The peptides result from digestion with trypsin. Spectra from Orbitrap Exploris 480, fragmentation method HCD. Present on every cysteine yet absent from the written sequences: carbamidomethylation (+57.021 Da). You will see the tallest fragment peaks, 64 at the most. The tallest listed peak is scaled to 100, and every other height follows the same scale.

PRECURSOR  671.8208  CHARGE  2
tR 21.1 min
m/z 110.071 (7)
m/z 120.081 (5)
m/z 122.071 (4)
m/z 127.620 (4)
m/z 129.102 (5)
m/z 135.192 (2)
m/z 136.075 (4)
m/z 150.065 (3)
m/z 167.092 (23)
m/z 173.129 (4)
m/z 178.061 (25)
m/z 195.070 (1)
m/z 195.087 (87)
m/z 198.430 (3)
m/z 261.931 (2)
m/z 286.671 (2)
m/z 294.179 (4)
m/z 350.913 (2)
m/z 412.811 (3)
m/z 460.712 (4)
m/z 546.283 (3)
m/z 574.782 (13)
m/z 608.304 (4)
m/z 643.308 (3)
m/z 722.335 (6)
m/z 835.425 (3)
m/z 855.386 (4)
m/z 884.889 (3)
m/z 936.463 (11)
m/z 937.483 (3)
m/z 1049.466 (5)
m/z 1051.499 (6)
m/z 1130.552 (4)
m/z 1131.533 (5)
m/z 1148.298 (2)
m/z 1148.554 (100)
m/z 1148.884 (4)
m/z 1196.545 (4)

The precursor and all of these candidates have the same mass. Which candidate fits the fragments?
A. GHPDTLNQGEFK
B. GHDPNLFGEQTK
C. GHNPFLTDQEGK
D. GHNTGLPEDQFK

Answer: A

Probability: 0.99
Peaks accounted for:
| m/z | ion |
|---|---|
| 1148.554 | y10 |
| 195.087 | b2 |
| 167.092 | a2 |
| 574.782 | y10^2 |
| 936.463 | y8 |
| 110.071 | immonium H |
| 1051.499 | y9 |
| 722.335 | y6 |
| 1131.533 | y10-NH3 |
| 1049.466 | b10 |
| 120.081 | immonium F |
| 129.102 | y1-H2O |
| 294.179 | y2 |
| 608.304 | y5 |
| 1130.552 | y10-H2O |
| 1196.545 | b11 |
| 460.712 | b9^2 |
| 835.425 | y7 |
| 643.308 | y11^2 |